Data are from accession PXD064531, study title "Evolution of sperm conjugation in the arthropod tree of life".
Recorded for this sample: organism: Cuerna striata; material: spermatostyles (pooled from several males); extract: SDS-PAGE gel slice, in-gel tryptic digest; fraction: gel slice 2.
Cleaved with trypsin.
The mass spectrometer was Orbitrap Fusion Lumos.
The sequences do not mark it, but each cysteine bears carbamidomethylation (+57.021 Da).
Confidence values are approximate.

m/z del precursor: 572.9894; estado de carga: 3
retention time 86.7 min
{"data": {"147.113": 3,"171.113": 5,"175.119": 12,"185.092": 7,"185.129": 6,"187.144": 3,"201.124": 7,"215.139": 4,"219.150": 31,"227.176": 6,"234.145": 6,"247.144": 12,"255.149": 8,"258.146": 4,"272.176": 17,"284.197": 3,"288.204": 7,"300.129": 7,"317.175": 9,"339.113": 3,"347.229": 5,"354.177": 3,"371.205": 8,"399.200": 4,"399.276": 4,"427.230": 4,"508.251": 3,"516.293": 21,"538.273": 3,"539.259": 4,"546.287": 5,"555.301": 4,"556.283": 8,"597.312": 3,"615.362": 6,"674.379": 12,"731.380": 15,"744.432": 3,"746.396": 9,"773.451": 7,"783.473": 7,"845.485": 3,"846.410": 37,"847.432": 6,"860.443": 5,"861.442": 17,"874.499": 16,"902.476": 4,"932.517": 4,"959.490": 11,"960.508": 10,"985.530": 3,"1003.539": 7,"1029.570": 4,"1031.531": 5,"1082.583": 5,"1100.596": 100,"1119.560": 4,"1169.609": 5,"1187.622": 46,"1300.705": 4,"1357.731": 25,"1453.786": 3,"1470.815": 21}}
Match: FVLGLSPETVKEELR
Estimated confidence: confident
Modifications: none
Calculated monoisotopic mass: 1715.9458 Da
Matched intensity: 54%
Order taken from the database: F1-V2, G4-L5
Marked peaks: 171.113 is LG internal, 175.119 is y1+, 185.092 is SP internal, 201.124 is LS internal, 219.150 is a2+, 247.144 is b2+, 258.146 is KE internal, 284.197 is LGL internal, 288.204 is y2+, 546.287 is y4+, 674.379 is y5+, 773.451 is y6+, 874.499 is y7+, 985.530 is y8-H2O+, 1003.539 is y8+, 1082.583 is y9-H2O+, 1100.596 is y9+, 1169.609 is y10-H2O+, 1187.622 is y10+, 1300.705 is b12+, 1357.731 is y12+, 1453.786 is y13-NH3+, 1470.815 is y13+